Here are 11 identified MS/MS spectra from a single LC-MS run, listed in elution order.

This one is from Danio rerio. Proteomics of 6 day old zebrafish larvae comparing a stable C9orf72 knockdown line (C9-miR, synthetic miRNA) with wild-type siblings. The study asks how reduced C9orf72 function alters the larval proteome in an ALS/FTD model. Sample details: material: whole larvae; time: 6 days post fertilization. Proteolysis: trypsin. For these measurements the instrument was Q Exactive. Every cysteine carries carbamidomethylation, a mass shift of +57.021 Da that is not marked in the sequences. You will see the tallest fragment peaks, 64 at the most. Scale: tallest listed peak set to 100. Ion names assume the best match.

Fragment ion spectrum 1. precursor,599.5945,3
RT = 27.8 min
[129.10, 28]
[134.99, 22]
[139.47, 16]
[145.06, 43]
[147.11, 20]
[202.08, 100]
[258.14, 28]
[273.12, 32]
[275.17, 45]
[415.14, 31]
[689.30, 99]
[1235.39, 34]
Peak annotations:
- 147.11: y1+ +K
- 275.17: y2+ +Q
- 689.30: y6+
- 145.06: b2+ +SG
- 202.08: b3+ +G
- 273.12: b4+ +A
- 129.10: y1-H2O+
- 258.14: y2-NH3+
- 415.14: int PDSD
Peptide call: SGGATGGHGPEAEPDSDQK
Confidence: 0.90
Close rivals: none in contention
Share of listed intensity explained: 85%
Bonds covered: 6 of 18
Source protein: Serine/arginine repetitive matrix protein 1 (srrm1, E7F1X7)
Location: 874-892

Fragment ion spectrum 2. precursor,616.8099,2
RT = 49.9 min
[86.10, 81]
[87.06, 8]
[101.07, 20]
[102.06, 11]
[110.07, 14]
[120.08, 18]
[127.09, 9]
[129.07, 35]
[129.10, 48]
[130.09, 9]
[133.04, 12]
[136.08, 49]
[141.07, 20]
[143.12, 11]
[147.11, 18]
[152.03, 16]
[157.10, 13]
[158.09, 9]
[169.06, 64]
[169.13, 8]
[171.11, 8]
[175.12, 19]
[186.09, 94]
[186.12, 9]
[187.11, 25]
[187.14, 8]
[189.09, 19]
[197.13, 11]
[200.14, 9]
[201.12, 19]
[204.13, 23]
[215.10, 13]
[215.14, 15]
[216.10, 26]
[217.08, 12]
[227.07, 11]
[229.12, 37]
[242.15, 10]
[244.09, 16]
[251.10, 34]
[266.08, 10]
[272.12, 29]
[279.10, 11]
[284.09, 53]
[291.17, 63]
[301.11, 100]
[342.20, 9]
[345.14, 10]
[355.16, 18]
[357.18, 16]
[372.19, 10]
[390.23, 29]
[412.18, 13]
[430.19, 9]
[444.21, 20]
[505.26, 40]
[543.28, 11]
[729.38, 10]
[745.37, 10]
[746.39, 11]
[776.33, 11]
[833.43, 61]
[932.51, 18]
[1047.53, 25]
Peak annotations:
- 147.11: y1+ +K
- 204.13: y2+ +G
- 291.17: y3+ +S
- 390.23: y4+ +V
- 505.26: y5+ +D
- 833.43: y8+ +SQI
- 932.51: y9+ +V
- 1047.53: y10+ +D
- 186.09: b2+ +GQ
- 301.11: b3+ +D
- 129.10: y1-H2O+
- 130.09: y1-NH3+
- 186.12: y2-H2O+
- 187.11: y2-NH3+
- 729.38: y7-NH3+
- 169.06: b2-NH3+
- 284.09: b3-NH3+
- 158.09: a2+
- 201.12: int ID-CO
- 215.10: int DV
- 216.10: int SQ
- 229.12: int ID
- 242.15: int QI
- 244.09: int QD
- 357.18: int QID
- 430.19: int QDVS
- 444.21: int SQID
- 86.10: Imm-L/I
- 101.07: Imm-Q
Peptide call: GQDVSQIDVSGK
Confidence: 0.99
Close rivals: none in contention
Share of listed intensity explained: 65%
Bonds covered: 8 of 11
Source protein: Myomesin-2 isoform X1 (myom2b, A0AC58H3X5)
Location: 1167-1178

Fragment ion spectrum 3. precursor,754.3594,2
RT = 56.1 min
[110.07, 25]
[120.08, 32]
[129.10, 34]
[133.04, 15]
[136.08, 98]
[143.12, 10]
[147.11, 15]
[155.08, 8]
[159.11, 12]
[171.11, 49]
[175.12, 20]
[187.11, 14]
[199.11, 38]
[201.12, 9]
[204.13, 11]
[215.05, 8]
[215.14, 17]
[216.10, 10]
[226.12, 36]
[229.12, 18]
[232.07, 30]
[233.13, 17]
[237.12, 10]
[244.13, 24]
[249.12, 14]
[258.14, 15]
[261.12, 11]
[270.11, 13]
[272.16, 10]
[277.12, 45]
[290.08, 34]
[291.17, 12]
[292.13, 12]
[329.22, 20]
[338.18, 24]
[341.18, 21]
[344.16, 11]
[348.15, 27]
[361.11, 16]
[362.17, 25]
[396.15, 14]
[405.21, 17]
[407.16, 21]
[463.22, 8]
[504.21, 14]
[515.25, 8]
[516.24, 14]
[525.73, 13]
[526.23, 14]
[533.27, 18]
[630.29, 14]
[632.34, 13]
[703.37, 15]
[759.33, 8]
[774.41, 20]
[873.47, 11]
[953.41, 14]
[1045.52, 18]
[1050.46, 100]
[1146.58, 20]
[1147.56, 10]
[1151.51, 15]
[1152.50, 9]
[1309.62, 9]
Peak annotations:
- 175.12: y1+ +R
- 338.18: y2+ +Y
- 630.29: y4+ +YE
- 759.33: y5+ +E
- 953.41: y7+ +GH
- 1050.46: y8+ +P
- 525.73: y8++
- 1151.51: y9+ +T
- 187.11: b2+ +VS
- 244.13: b3+ +G
- 226.12: b3-H2O+
- 159.11: a2+
- 258.14: int SGL
- 272.16: int GLT
- 110.07: Imm-H
- 136.08: Imm-Y
- 526.23: y8++ 13C
Peptide call: VSGLTPGHEYEYR
Confidence: 0.99
Close rivals: none in contention
Share of listed intensity explained: 35%
Bonds covered: 9 of 12
Source protein: Titin isoform X1 (ttn.2, A0AC58GHF7)
Location: 20415-20427
Probably mixed in: TPYTGDVAAVQNSGK, 2+, precursor 754.37. Ions: y1+ 147.11, b2+ 199.11, y2+ 204.13, y3+ 291.17, b3+ 362.17, y4+ 405.21, b4+ 463.22, y5+ 533.27, y6+ 632.34, y7+ 703.37, y8+ 774.41, y9+ 873.47, y11+ 1045.52, y12+ 1146.58

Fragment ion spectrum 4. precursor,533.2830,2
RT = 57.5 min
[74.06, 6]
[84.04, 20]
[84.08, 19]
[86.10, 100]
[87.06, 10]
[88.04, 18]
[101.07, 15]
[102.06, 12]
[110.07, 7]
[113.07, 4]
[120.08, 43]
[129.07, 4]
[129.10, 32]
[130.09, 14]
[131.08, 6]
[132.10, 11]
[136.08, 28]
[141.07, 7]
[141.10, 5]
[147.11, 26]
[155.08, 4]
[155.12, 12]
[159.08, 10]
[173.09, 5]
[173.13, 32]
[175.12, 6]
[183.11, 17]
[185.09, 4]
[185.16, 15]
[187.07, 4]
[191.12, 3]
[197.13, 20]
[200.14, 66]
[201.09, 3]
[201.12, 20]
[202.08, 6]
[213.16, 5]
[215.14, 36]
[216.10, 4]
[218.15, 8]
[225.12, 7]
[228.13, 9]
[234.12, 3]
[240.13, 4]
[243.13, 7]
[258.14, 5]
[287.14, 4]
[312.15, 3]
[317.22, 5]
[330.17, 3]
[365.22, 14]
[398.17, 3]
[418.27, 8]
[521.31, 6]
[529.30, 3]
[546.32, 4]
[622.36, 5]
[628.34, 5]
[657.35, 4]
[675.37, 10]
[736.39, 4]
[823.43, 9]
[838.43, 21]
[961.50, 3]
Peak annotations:
- 147.11: y1+ +K
- 218.15: y2+ +A
- 365.22: y3+ +F
- 521.31: y5+ +GV
- 622.36: y6+ +T
- 736.39: y7+ +N
- 823.43: y8+ +S
- 243.13: b2+ +EL
- 330.17: b3+ +S
- 129.10: y1-H2O+
- 130.09: y1-NH3+
- 200.14: y2-H2O+
- 201.12: y2-NH3+
- 225.12: b2-H2O+
- 312.15: b3-H2O+
- 102.06: a1+
- 215.14: a2+
- 240.13: int TGV-H2O
- 258.14: int TGV
- 74.06: Imm-T
- 84.04: Imm-E-H2O
- 84.08: Imm-K-NH3
- 86.10: Imm-L/I
- 87.06: Imm-N
- 120.08: Imm-F
Peptide call: ELSNTGVFAK
Confidence: 0.99
Close rivals: none in contention
Share of listed intensity explained: 59%
Bonds covered: 7 of 9
Source protein: Basal cell adhesion molecule isoform 1 precursor (bcam, A0AB13A3N4)
Location: 382-391

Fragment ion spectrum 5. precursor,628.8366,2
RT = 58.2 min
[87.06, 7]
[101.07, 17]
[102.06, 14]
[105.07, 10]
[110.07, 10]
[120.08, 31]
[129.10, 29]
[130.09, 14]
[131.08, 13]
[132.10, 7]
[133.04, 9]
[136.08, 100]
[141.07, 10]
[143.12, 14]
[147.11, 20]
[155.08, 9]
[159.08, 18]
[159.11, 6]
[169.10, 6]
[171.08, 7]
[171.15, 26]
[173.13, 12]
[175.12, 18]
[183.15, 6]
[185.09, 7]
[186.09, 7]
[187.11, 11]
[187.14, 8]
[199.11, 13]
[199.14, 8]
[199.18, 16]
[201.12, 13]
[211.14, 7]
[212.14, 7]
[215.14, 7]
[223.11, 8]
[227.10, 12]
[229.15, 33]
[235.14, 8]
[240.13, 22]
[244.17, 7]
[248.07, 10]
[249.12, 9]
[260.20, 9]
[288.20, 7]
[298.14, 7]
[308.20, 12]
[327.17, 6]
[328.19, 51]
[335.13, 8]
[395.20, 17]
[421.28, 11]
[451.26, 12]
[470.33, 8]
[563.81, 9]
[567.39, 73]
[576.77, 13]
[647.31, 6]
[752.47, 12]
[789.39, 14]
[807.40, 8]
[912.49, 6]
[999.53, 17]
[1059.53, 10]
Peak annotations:
- 147.11: y1+ +K
- 260.20: y2+ +I
- 470.33: y4+ +PL
- 567.39: y5+ +P
- 752.47: y7+ +GQ
- 912.49: y8+ +C
- 999.53: y9+ +S
- 159.08: b2+ +GT
- 129.10: y1-H2O+
- 130.09: y1-NH3+
- 141.07: b2-H2O+
- 240.13: b3-H2O+
- 327.17: b4-H2O+
- 131.08: a2+
- 308.20: int PPL
- 421.28: int PPLI
- 101.07: Imm-Q
- 133.04: Imm-C(cam)
Peptide call: GTVSCGQPPLIK
Confidence: 0.99
Close rivals: none in contention
Share of listed intensity explained: 33%
Bonds covered: 8 of 11
Source protein: Versican core protein (vcanb, Q75ZI3)
Location: 1465-1476

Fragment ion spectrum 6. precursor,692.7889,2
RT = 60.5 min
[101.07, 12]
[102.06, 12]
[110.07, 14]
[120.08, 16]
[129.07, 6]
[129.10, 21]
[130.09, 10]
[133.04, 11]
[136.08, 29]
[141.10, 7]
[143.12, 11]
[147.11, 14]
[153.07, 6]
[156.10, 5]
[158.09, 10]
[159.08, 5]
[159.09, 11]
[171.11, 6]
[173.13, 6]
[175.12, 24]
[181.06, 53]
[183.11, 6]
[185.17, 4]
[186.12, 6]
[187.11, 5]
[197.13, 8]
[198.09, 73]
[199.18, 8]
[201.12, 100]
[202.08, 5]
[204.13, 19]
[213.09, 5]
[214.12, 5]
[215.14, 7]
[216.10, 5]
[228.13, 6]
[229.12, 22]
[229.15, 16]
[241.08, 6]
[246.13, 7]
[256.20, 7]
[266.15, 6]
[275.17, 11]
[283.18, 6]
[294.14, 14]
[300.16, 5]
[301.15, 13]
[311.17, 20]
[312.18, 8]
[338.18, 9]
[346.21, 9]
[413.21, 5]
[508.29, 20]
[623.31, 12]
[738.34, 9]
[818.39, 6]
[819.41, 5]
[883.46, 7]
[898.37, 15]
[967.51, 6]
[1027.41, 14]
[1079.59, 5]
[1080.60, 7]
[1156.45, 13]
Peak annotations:
- 175.12: y1+ +R
- 338.18: y2+ +Y
- 508.29: y4+ +GL
- 623.31: y5+ +D
- 738.34: y6+ +D
- 898.37: y7+ +C
- 1027.41: y8+ +E
- 1156.45: y9+ +E
- 229.12: b2+ +DI
- 158.09: y1-NH3+
- 201.12: a2+
- 102.06: Imm-E
- 133.04: Imm-C(cam)
- 136.08: Imm-Y
Peptide call: DIEECDDGLYR
Confidence: 0.99
Close rivals: none in contention
Share of listed intensity explained: 36%
Bonds covered: 8 of 10
Source protein: Titin isoform X1 (ttn.2, A0AC58GHF7)
Location: 30325-30335

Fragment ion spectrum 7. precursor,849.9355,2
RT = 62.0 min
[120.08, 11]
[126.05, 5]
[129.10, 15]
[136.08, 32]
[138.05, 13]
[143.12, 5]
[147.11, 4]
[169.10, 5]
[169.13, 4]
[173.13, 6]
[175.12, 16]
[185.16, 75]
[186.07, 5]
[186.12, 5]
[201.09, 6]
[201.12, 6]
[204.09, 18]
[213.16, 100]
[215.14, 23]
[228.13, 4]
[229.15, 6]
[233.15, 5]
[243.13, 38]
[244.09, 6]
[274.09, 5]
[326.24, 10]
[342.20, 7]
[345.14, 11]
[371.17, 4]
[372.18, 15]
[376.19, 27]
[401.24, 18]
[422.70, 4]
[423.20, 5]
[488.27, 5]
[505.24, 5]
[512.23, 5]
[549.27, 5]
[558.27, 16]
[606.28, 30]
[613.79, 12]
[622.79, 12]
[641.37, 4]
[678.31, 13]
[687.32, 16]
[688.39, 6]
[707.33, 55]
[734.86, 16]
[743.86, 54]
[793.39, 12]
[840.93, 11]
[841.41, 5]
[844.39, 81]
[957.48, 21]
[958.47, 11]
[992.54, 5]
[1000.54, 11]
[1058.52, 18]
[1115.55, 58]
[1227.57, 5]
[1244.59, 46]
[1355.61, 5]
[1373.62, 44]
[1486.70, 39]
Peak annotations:
- 175.12: y1+ +R
- 376.19: y4+ +GSG
- 505.24: y5+ +E
- 606.28: y6+ +T
- 707.33: y7+ +T
- 844.39: y8+ +H
- 422.70: y8++
- 1058.52: y10+ +TL
- 1115.55: y11+ +G
- 558.27: y11++
- 1244.59: y12+ +E
- 622.79: y12++
- 1373.62: y13+ +E
- 687.32: y13++
- 1486.70: y14+ +L
- 743.86: y14++
- 793.39: y15++ +V
- 213.16: b2+ +IV
- 326.24: b3+ +L
- 992.54: b9+
- 549.27: y11-H2O++
- 613.79: y12-H2O++
- 1355.61: y13-H2O+
- 678.31: y13-H2O++
- 734.86: y14-H2O++
- 185.16: a2+
- 840.93: precursor-H2O++
- 841.41: precursor-NH3++
- 215.14: int TL
- 243.13: int LE
- 342.20: int VLE
- 372.18: int LEE
Peptide call: IVLEEGTLHTTEGSGR
Confidence: 0.99
Close rivals: none in contention
Share of listed intensity explained: 76%
Bonds covered: 12 of 15
Source protein: Dihydropyrimidinase-related protein 2b isoform X1 (dpysl2b, A0AC58GKC7)
Location: 523-538

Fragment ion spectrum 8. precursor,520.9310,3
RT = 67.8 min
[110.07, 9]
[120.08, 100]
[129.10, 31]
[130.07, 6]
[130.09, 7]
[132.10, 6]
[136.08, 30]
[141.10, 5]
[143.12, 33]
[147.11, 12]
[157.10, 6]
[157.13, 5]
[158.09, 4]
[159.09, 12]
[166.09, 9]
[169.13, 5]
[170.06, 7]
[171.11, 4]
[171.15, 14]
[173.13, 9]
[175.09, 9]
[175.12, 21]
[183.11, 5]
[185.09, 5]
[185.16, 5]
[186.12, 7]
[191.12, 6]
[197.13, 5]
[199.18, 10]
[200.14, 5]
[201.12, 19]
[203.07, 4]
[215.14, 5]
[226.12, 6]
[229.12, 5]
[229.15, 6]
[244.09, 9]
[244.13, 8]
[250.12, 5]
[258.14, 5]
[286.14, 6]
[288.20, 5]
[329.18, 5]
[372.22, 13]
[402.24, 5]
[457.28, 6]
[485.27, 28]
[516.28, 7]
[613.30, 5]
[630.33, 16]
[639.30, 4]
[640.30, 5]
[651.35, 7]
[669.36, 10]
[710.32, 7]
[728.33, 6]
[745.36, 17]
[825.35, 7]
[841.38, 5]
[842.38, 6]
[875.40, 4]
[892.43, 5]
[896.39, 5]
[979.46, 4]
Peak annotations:
- 175.12: y1+ +R
- 288.20: y2+ +I
- 402.24: y3+ +N
- 516.28: y4+ +N
- 630.33: y5+ +N
- 745.36: y6+ +D
- 892.43: y7+ +F
- 979.46: y8+ +S
- 186.12: b2+ +KG
- 485.27: b5+ +EGL
- 669.36: b7+ +PS
- 158.09: y1-NH3+
- 613.30: y5-NH3+
- 728.33: y6-NH3+
- 875.40: y7-NH3+
- 651.35: b7-H2O+
- 457.28: a5+
- 244.09: int GEG
- 120.08: Imm-F
Peptide call: KGEGLPSFDNNNIR
Confidence: 0.99
Close rivals: none in contention
Share of listed intensity explained: 41%
Bonds covered: 10 of 13
Source protein: DnaJ homolog subfamily B member 11 (dnajb11, Q6NYZ0)
Location: 304-317

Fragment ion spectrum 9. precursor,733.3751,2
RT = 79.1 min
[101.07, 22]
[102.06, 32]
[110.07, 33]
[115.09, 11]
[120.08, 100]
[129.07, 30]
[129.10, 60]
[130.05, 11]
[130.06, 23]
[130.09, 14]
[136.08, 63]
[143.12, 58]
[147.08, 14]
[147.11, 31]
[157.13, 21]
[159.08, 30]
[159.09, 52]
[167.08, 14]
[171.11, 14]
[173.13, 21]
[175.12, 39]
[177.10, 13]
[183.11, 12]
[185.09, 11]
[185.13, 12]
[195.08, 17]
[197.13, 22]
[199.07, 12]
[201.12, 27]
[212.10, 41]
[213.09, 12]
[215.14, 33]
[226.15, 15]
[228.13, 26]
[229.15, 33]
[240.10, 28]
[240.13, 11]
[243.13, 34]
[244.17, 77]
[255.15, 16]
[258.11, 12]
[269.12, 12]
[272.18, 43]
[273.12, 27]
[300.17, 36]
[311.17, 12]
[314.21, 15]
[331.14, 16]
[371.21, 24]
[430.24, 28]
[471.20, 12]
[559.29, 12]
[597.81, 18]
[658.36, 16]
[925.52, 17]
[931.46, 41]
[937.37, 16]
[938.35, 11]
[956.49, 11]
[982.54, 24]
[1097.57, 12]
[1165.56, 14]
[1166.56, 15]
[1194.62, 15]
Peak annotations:
- 147.11: y1+ +K
- 244.17: y2+ +P
- 430.24: y3+ +W
- 559.29: y4+ +E
- 658.36: y5+ +V
- 925.52: y8+ +PGL
- 982.54: y9+ +G
- 159.08: b2+ +TG
- 273.12: b3+ +N
- 129.10: y1-H2O+
- 130.09: y1-NH3+
- 226.15: y2-H2O+
- 212.10: int GPG
- 269.12: int GNP
- 102.06: Imm-E
- 159.09: Imm-W
Peptide call: TGNPNGPGLVEWPK
Confidence: 0.99
Close rivals: none in contention
Share of listed intensity explained: 30%
Bonds covered: 9 of 13
Source protein: Uncharacterized protein ces2b (ces2b, A0A8M9PZ17)
Location: 1025-1038

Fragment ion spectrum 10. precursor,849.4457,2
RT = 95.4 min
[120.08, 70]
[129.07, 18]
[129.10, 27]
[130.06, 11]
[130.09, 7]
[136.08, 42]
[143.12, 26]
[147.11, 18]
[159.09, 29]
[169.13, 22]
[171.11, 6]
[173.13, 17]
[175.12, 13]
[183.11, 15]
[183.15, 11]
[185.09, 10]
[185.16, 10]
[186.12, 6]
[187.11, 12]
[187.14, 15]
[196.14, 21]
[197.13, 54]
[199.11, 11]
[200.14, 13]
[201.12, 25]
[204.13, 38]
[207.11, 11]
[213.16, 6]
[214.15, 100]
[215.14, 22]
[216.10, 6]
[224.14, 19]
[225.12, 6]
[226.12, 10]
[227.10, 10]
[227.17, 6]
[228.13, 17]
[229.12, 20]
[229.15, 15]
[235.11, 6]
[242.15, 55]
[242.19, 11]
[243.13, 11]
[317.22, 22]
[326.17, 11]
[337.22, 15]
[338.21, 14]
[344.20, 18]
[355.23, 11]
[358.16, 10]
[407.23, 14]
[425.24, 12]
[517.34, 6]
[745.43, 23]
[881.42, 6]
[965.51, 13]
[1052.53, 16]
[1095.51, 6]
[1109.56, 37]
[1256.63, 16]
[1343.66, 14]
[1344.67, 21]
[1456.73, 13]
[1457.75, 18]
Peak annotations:
- 147.11: y1+ +K
- 204.13: y2+ +G
- 317.22: y3+ +L
- 517.34: y5+ +SL
- 745.43: y8+ +GGN
- 965.51: y10+ +GY
- 1052.53: y11+ +S
- 1109.56: y12+ +G
- 1256.63: y13+ +F
- 1343.66: y14+ +S
- 1456.73: y15+ +L
- 242.15: b2+ +QI
- 355.23: b3+ +L
- 129.10: y1-H2O+
- 130.09: y1-NH3+
- 186.12: y2-H2O+
- 187.11: y2-NH3+
- 224.14: b2-H2O+
- 225.12: b2-NH3+
- 337.22: b3-H2O+
- 338.21: b3-NH3+
- 425.24: b4-NH3+
- 214.15: a2+
- 143.12: int LG-CO
- 171.11: int LG
- 173.13: int LS-CO
- 183.11: int LS-H2O
- 201.12: int LS
- 207.11: int SF-CO
- 227.17: int IL
- 235.11: int SF
- 120.08: Imm-F
- 136.08: Imm-Y
- 1344.67: y14+ 13C
Peptide call: QILSFGSGYGGNSLLGK
Confidence: 0.99
Close rivals: none in contention
Share of listed intensity explained: 62%
Bonds covered: 11 of 16
Source protein: phosphoenolpyruvate carboxykinase (GTP) (pck2, Q6P3H6)
Location: 237-253

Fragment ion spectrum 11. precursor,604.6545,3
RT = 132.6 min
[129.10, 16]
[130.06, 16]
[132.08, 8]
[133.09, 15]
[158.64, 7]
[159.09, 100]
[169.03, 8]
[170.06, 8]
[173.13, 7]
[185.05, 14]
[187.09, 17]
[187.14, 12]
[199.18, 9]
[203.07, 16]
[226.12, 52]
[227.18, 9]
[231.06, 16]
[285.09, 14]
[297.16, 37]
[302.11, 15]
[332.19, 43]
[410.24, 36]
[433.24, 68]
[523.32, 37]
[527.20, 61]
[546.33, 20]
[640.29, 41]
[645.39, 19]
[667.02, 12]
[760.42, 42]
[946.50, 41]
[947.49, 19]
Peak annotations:
- 332.19: y3+ +GQK
- 433.24: y4+ +T
- 546.33: y5+ +L
- 645.39: y6+ +V
- 760.42: y7+ +D
- 946.50: y8+ +W
- 231.06: b2+ +DD
- 527.20: b5+ +PQA
- 640.29: b6+ +I
- 129.10: y1-H2O+
- 203.07: a2+
- 199.18: int II-CO
- 226.12: int PQ
- 227.18: int II
- 297.16: int PQA
- 302.11: int WD
- 410.24: int PQAI
- 523.32: int PQAII
- 159.09: Imm-W
Peptide call: DDPQAIIIWDVLTGQK
Confidence: 0.99
Close rivals: none in contention
Share of listed intensity explained: 81%
Bonds covered: 9 of 15
Source protein: Eukaryotic translation initiation factor 3 subunit B (eif3ba, X1WET9)
Location: 267-282